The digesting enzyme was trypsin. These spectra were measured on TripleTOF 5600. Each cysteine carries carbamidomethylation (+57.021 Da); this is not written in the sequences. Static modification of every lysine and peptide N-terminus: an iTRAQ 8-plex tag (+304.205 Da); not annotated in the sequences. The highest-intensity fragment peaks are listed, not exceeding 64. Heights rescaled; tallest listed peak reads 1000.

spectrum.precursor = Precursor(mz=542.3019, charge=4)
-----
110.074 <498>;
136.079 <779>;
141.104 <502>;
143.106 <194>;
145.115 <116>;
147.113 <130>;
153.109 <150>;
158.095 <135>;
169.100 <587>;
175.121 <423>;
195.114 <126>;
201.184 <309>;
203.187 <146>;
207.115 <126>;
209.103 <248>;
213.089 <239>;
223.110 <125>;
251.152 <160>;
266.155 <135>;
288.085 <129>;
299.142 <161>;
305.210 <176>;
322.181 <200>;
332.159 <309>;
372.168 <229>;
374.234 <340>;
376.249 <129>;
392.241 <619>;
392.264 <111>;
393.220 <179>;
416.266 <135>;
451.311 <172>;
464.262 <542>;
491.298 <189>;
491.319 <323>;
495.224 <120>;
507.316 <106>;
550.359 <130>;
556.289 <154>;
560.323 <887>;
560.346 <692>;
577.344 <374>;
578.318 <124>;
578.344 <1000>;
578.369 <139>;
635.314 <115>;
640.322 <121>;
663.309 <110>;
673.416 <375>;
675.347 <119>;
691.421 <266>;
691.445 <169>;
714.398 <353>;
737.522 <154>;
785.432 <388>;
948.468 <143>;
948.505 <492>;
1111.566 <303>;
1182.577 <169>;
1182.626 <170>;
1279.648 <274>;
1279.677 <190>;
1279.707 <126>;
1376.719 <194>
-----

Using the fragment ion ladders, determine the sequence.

Precursor: m/z 542.3019; charge: 4+; neutral mass: 2165.178 Da.

y series, reading in from the C-terminus, initial value water plus a proton (19.018):
y1 175.121: +156.103 = R
y3 393.220: +218.099 = a gap, perhaps A + F
y4 464.262: +71.042 = A
y5 577.344: +113.082 = L/I
y6 714.398: +137.054 = H
y7 785.432: +71.034 = A
y8 948.505: +163.073 = Y
y9 1111.566: +163.061 = Y
y11 1279.648: +168.082 = a gap, perhaps A + P
y12 1376.719: +97.071 = P
End of the y ladder to MH+: 789.47 = residues not identified by this step

For the b series, read from the N-terminus and start from a proton (1.007):
b1 392.241: +391.234 = S with the terminal +304.21
b2 491.319: +99.078 = V
b3 578.344: +87.025 = S
b4 691.421: +113.077 = L/I

The complement of y 1376.719 lies 99.05 from b 691.421: V

Reading, N- to C-terminus: SVSLVP<gap 168.082>YYAHLA<gap 218.099>R (unresolved stretches are given as masses). Any L could be I.

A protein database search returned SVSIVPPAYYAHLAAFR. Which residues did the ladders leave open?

168.082 = PA (calculated 168.090)
218.099 = AF (calculated 218.106)
The whole peptide comes to 2165.194 Da, against 2165.178 measured.

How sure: very strong
Peaks accounted for: 110.074 is immonium H; 158.095 is y1-17; 175.121 is y1; 195.114 is internal PP; 209.103 is internal AH; 251.152 is internal HL; 305.210 is tag ion; 332.159 is internal PAY; 372.168 is internal YAH; 392.241 is b1; 393.220 is y3; 464.262 is y4; 491.319 is b2; 495.224 is internal PAYY; 550.359 is a3; 556.289 is y9^2; 560.323 is b3-18; 577.344 is y5; 578.344 is b3; 640.322 is y11^2; 663.309 is internal PPAYYA; 673.416 is b4-18; 691.421 is b4; 714.398 is y6; 785.432 is y7; 948.505 is y8; 1111.566 is y9; 1182.626 is y10; 1279.648 is y11; 1376.719 is y12